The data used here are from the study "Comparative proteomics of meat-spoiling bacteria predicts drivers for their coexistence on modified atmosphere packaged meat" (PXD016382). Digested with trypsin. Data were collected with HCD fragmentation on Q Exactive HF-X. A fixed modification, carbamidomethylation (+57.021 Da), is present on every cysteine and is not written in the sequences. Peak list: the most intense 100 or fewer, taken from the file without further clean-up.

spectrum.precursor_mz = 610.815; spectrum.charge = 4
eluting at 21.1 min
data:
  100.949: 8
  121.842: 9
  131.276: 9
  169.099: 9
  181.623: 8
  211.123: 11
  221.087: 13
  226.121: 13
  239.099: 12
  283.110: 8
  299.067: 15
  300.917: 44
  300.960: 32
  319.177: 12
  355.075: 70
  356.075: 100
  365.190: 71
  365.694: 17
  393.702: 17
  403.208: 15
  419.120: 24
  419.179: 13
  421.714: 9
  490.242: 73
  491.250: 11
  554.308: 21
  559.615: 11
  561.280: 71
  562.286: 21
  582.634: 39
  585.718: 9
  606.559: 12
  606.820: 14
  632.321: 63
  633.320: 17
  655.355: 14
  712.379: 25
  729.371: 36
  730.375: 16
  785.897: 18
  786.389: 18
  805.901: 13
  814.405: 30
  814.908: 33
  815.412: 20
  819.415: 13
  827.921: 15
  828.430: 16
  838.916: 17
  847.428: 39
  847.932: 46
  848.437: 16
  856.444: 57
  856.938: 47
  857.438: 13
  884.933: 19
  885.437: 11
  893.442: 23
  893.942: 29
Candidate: ARPQTTGTGTTRPQSNGPAASNNR, probability 90%
Modified residues: none | Chemical formula: C96H162N38O37 | Theoretical neutral mass: 2439.1963 Da | Share of listed intensity explained: 63% | Bonds covered: 11 of 23 | Source protein: Translation initiation factor IF-2 (infB, A0A5F0MBC6) | Neutral mass: 2439.231 Da | Peptide ends: one end was not made by the enzyme
Fragment assignments: internal PA 169.099, b2-NH3 211.123, internal PQ 226.121, b6-H2O(2+) 319.177, y7(2+) 365.190, y7(2+) M+1 365.694, y8(2+) 393.702, y3 403.208, y4 490.242, b5 554.308, y5 561.280, y5 M+1 562.286, precursor-NH3(4+) 606.559, y6 632.321, y6 M+1 633.320, b6 655.355, b7 712.379, y7 729.371, y7 M+1 730.375, y15(2+) 785.897, y8 786.389, y16-NH3(2+) 805.901, y16(2+) 814.405, y16(2+) M+1 814.908, y16(2+) M+2 815.412, b16-NH3(2+) 819.415, b16(2+) 827.921, b17-H2O(2+) 847.428, b17-NH3(2+) 847.932, b17-NH3(2+) M+1 848.437, b17(2+) 856.444, y18-NH3(2+) 884.933, y18-NH3(2+) M+1 885.437, y18(2+) 893.442, y18(2+) M+1 893.942